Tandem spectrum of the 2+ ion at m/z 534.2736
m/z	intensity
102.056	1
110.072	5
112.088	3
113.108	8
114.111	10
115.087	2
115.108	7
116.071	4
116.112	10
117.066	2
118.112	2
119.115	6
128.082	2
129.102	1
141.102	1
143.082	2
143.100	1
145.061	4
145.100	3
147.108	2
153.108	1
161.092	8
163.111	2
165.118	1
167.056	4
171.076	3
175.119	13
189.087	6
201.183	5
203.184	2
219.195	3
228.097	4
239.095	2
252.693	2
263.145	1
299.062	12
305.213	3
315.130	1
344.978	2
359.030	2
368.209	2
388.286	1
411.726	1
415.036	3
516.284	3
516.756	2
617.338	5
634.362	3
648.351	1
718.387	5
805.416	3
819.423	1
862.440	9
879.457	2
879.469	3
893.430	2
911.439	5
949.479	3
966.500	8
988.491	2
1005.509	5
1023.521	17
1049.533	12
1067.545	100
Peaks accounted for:
112.088 → imm(R-NH3)
161.092 → a_2
171.076 → b_2-H2O
175.119 → y_1
189.087 → b_2
228.097 → b_3-H2O
315.130 → b_4-H2O
368.209 → y_6++
411.726 → y_7++
516.284 → y_4-NH3
617.338 → y_5-NH3
634.362 → y_5
718.387 → y_6-NH3
805.416 → y_7-NH3
862.440 → y_8-NH3
879.469 → y_8
893.430 → b_9
949.479 → y_9-NH3
966.500 → y_9
1067.545 → p
First choice: TSGSTTTTRR
Certainty: 0.99
PTMs: none | Formula: C40H74N16O18 | Monoisotopic mass: 1066.5367 Da | Intensity explained: 53% | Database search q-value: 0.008 | Protein's organism: Homo sapiens | Termini: one end was not made by the enzyme

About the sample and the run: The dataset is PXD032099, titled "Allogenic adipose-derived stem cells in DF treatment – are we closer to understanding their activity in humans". The origin of the sample is Homo sapiens. Sample details: material: wound scraping; clinical group: neuropathic diabetic foot ulcer. Digestion was done with trypsin. These spectra were measured on Q Exactive. Fragments with a clear isotope pattern were recalculated as singly charged ions.